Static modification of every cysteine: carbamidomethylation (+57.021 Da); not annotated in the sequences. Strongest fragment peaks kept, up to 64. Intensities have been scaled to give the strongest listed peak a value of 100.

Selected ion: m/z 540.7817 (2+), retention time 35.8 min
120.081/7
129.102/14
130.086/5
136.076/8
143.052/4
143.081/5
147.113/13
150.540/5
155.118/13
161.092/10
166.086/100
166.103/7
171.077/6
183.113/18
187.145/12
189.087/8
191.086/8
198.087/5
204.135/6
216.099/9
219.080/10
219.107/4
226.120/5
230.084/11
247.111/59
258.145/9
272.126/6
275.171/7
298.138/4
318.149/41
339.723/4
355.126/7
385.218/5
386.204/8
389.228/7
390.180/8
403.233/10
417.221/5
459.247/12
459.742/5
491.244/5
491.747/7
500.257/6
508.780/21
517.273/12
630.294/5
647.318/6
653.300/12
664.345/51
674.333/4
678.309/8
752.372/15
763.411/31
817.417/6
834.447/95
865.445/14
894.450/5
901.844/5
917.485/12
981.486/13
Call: VM[Oxidation]AVFNQQK (very high, 99%)
Modified residues: oxidation on M2
Chemical formula: C47H77N13O14S
Mass error: +5.1 ppm
Matched intensity: 60%
Cleavages seen: 8 of 8
Residues the ladder does not order: none
Matched peaks: immonium F at 120.081, y1-H2O at 129.102, y1-NH3 at 130.086, y1 at 147.113, b2-CH4SO at 183.113, internal M[Oxidation]A-CO at 191.086, internal M[Oxidation]A at 219.080, b2 at 247.111, y2-NH3 at 258.145, y2 at 275.171, b3 at 318.149, y3-H2O at 385.218, y3-NH3 at 386.204, internal FNQ at 390.180, y3 at 403.233, b4 at 417.221, y8-CH4SO++ at 459.247, y8++ at 491.244, precursor-CH4SO++ at 508.780, y4 at 517.273, y5-NH3 at 647.318, y5 at 664.345, y6 at 763.411, y7-NH3 at 817.417, y7 at 834.447, y8-CH4SO at 917.485, y8 at 981.486

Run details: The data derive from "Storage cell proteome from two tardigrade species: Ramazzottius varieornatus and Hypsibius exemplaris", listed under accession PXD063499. Species listed for the study: Ramazzottius varieornatus and Hypsibius exemplaris. Sample conditions: material: storage cells; treatment: starved 48 h. Proteolysis was carried out with trypsin. Precursors were fragmented using HCD; instrument: Orbitrap Exploris 480.